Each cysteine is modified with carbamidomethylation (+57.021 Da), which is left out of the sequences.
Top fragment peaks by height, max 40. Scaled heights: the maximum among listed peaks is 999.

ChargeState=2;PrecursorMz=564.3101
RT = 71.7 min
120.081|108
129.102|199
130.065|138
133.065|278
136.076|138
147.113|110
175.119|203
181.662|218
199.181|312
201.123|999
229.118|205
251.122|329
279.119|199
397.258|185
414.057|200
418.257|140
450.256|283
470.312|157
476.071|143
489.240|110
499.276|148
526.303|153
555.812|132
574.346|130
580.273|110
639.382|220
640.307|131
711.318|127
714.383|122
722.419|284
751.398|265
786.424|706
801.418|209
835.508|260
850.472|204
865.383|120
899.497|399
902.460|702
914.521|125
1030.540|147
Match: DIIM(+15.99)LEHIK, almost certain
Chemical formula: C50H86N12O15S; Error: +0.0 ppm; Bonds covered: 6 of 8; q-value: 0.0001; Species: Mycobacterium tuberculosis; Residues the ladder does not order: D1-I2, H7-I8
What each peak is: y1-H2O = 129.10, y1 = 147.11, a2 = 201.12, b2 = 229.12, y3 = 397.26, y7-CH4SO^2 = 418.26, y7^2 = 450.26, b4 = 489.24, y4 = 526.30, y5 = 639.38, y6-CH4SO = 722.42, y6 = 786.42, y7-CH4SO = 835.51, y7 = 899.50

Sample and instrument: The biological source of the sample is Mycobacterium tuberculosis H37Rv. Enzyme: trypsin. For these measurements the instrument was Orbitrap Eclipse.